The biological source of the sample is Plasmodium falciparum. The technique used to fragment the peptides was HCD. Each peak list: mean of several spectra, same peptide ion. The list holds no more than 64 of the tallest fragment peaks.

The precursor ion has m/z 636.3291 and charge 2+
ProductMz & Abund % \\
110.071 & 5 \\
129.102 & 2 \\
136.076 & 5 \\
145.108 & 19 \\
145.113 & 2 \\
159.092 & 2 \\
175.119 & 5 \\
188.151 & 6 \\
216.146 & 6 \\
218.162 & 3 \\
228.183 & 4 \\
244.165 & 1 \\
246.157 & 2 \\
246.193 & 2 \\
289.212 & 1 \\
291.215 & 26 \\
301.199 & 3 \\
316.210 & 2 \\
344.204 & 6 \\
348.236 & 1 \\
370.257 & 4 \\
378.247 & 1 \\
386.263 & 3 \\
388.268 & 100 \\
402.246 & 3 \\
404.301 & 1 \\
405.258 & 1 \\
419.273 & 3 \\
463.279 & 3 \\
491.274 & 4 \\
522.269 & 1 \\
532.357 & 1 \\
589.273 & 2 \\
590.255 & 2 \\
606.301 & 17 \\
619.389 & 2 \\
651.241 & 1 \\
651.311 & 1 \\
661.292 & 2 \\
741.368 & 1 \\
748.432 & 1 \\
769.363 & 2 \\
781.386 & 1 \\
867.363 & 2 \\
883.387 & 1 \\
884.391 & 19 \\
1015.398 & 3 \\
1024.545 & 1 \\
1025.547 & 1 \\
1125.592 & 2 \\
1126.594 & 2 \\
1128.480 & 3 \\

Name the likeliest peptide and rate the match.
[iTRAQ4plex]-AQFDYDPK[iTRAQ4plex] [99%]

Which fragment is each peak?
y2 (388.268), y1 (291.215), b6 (884.391), intact tag (145.108), b4 (606.301), b2 (344.204), a1 (188.151), b1 (216.146), imm(Y) (136.076), y2-18 (370.257), b3 (491.274), a3 (463.279), b5 (769.363), a2 (316.210), b6-17 (867.363), b4-17 (589.273), a5 (741.368), y5 (781.386)

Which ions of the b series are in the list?
b1, b2, b3, b4, b5 and b6.

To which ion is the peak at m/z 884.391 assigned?
The signal at m/z 884.391 is annotated b6: the first 6 residues (AQFDYD), charge 1+.